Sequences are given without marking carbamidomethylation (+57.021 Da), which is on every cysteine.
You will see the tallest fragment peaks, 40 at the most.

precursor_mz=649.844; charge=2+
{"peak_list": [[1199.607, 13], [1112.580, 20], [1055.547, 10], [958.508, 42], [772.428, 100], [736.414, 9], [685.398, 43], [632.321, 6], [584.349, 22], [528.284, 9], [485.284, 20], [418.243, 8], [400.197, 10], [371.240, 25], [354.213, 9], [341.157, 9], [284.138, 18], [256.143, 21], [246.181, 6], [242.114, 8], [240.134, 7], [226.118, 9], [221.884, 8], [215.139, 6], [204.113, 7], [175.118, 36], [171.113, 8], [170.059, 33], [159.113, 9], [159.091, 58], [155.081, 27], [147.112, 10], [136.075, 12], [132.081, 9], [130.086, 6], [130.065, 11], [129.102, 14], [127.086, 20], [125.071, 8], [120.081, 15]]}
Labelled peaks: y(1) (175.118), y(3) (371.240), y(4) (485.284), y(5) (584.349), y(6) (685.398), y(7) (772.428), y(8) (958.508), y(9)^2 (528.284), y(10) (1112.580), y(11) (1199.607), y(3)-17 (354.213), b(3)-18 (226.118), a(2) (159.113), int. GP-28 (127.086), int. GP (155.081), int. SGP (242.114), int. PW-28 (256.143), int. PW (284.138), int. GPW (341.157), imm(W) (159.091)
Putative IDs:
1. VSGPWSTVNPVR	99%
Elemental formula: C58H91N17O17
Bonds covered: 10 of 11
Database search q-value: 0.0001
Order not fixed by the main ion series: P10-V11

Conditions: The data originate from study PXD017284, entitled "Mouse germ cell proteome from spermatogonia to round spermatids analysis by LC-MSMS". The origin of the sample is Mus musculus. Sample conditions: material: male germ cells; fraction: fraction 5. Digested with trypsin. Acquisition: HCD on Q Exactive HF.